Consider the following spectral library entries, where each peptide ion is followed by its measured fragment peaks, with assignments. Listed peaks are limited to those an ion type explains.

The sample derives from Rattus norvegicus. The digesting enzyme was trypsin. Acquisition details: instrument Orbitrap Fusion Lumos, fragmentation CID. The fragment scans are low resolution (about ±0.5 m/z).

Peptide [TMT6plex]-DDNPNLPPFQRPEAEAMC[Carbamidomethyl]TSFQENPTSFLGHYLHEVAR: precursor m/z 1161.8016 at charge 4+
460.26 37 b2
574.34 19 b3
611.39 20 y5
724.50 28 y6
762.46 23 b11 2+
785.49 18 b5
814.13 34 y14 2+
887.49 43 y7
888.46 16 y7 13C
898.53 73 b6
899.51 17 b6 13C
975.67 30 b15 2+
1011.29 38 b16 2+
1024.52 24 y8
1025.56 15 y8 13C
1076.48 21 b17 2+
1081.58 85 y9
1082.58 38 y9 13C
1194.69 38 y10
1195.67 18 y10 13C
1207.41 16 b19 2+
1241.84 20 b20-H2O 2+
1253.44 23 b31 3+
1324.44 28 b21 2+
1341.77 19 y11
1342.79 16 y11 13C
1388.50 24 b22 2+
1428.78 31 y12
1429.84 15 y12 13C
1448.55 17 y25 2+
1452.62 21 b23 2+
1510.16 100 b24 2+
1626.85 32 y14
1627.92 31 y14 13C
How sure: secure

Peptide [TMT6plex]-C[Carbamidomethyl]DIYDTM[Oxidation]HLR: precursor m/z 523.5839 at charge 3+
288.19 16 y2
337.17 36 y5 2+
394.83 11 y6 2+
425.24 32 y3
426.17 7 y3 13C
476.35 20 y7 2+
477.31 41 a2
505.30 88 b2
506.25 17 b2 13C
517.66 100 p-H2O 3+
532.77 15 y8 2+
572.26 15 y4
618.28 81 b3
619.21 18 b3 13C
641.48 20 b8 2+
673.32 21 y5
697.91 17 b9 2+
781.33 13 b4
788.39 37 y6
896.44 25 b5
951.42 10 y7
How sure: secure